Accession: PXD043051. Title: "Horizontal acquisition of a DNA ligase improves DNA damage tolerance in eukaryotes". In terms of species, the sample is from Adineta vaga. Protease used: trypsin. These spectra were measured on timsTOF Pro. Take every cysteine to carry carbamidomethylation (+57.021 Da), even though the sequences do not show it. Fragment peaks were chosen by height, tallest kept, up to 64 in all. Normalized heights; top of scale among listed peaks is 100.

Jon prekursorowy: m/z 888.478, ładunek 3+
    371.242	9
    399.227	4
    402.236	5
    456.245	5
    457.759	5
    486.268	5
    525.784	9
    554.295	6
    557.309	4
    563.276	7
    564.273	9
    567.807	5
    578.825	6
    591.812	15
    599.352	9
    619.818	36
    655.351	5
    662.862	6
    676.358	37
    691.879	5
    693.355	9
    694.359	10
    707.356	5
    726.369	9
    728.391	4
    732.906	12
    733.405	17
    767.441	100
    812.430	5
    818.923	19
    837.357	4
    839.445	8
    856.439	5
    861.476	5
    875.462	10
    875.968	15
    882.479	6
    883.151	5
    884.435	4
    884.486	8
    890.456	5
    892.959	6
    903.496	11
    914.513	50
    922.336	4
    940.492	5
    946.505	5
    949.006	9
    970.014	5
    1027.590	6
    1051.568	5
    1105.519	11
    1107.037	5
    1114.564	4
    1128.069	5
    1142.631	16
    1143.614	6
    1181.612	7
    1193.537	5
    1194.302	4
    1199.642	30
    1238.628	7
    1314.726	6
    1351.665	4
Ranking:
- IVHDDLPIFMGLIGDLFPALDVPR (99%)
Modified residues: none; Share of listed intensity explained: 67%; Order not fixed by the main ion series: I1-L6, P7-I8, P18-A19, V22-R24
Matched peaks: 371.242 -> y3 | 399.227 -> internal LIGD | 457.759 -> y8++ | 486.268 -> y4 | 525.784 -> b9++ | 591.812 -> y11-NH3++ | 599.352 -> y5 | 619.818 -> b11++ | 676.358 -> b12++ | 693.355 -> b6 | 732.906 -> b13++ | 733.405 -> y14-NH3++ | 767.441 -> y7 | 818.923 -> b15++ | 875.462 -> b16++ | 875.968 -> b16++ M+1 | 882.479 -> precursor-H2O+++ | 903.496 -> b8 | 914.513 -> y8 | 949.006 -> b17++ | 1027.590 -> y9 | 1142.631 -> y10 | 1181.612 -> b10 | 1199.642 -> y11 | 1238.628 -> b11